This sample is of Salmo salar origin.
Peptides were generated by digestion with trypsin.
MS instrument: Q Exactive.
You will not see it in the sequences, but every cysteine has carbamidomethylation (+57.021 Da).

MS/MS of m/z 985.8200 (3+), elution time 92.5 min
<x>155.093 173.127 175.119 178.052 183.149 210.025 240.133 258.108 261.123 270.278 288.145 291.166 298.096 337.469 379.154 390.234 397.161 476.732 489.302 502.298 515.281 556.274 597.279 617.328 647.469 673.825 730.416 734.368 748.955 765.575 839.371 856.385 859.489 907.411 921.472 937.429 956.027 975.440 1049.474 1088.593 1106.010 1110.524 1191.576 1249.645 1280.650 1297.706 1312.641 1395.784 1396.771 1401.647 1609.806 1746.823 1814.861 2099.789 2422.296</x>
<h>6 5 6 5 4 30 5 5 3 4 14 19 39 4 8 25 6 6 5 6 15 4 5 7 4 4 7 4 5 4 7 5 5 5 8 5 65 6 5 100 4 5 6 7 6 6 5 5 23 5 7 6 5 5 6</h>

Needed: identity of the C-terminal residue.
Lysine (K)

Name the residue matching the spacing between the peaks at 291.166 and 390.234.
Gap 99.068: valine (V), residue mass 99.068.

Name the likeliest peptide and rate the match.
HCVSLGANLASVHSSADDQFLQEVVGSK (confidence 90%)

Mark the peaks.
b2 at 298.096; y4 at 390.234; y3 at 291.166; b3-H2O at 379.154; b8 at 839.371; y11 at 1249.645; b3 at 397.161; b19 2+ at 975.440; b12-H2O at 1191.576; y16 at 1746.823; b9 2+ at 476.732; b5 at 597.279; y8 at 859.489; b11 at 1110.524; y5 at 489.302; b13 2+ at 673.825

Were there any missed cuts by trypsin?
None.

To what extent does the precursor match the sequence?
The calculated m/z equals 985.8137; accordingly, the error equals +6.4 ppm.